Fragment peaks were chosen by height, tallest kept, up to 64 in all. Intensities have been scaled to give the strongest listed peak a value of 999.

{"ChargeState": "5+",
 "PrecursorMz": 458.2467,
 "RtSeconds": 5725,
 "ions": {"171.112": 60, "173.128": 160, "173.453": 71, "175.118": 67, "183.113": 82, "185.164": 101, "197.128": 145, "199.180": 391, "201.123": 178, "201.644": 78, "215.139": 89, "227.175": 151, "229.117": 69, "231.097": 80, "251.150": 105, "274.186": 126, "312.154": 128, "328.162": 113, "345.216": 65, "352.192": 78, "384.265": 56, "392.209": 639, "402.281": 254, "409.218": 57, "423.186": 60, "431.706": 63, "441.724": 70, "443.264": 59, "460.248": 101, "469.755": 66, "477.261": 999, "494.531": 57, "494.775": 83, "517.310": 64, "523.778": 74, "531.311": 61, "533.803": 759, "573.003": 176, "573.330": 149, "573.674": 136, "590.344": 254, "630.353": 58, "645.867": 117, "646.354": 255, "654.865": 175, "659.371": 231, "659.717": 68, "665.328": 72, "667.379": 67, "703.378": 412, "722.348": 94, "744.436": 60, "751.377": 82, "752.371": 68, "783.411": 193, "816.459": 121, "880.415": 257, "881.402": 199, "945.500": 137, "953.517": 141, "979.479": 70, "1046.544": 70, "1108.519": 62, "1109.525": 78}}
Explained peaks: y3 (402.281), y3++ (201.644), y4 (517.310), y5 (646.354), y6 (783.411), y6++ (392.209), y8 (953.517), y8++ (477.261), y9++ (533.803), y10++ (590.344), y11++ (654.865), b4 (409.218), b7 (751.377), b8 (880.415), b9 (979.479), b10 (1108.519), y11-H2O++ (645.867), b8-H2O++ (431.706), internal-IG (171.112), internal-TL-H2O (197.128), internal-II-CO (199.180), internal-EV-CO (201.123), internal-TL (215.139), internal-II (227.175), internal-EV (229.117), internal-LH (251.150), b10 isotope (1109.525)
Best candidate: GTLHLNDEVEIIGIHEDVRK (high)
Elemental formula: C99H163N29O33
Share of listed intensity explained: 60%
Bond coverage: 11 of 19
Order taken from the database: G1-H4, L5-D7, G13-I14, V18-K20

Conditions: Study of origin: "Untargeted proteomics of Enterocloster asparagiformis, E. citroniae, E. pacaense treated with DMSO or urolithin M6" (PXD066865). The sample: material: cell lysate; treatment: vehicle (DMSO); time: 4 h. The digest was prepared with trypsin. Spectra from Orbitrap Fusion.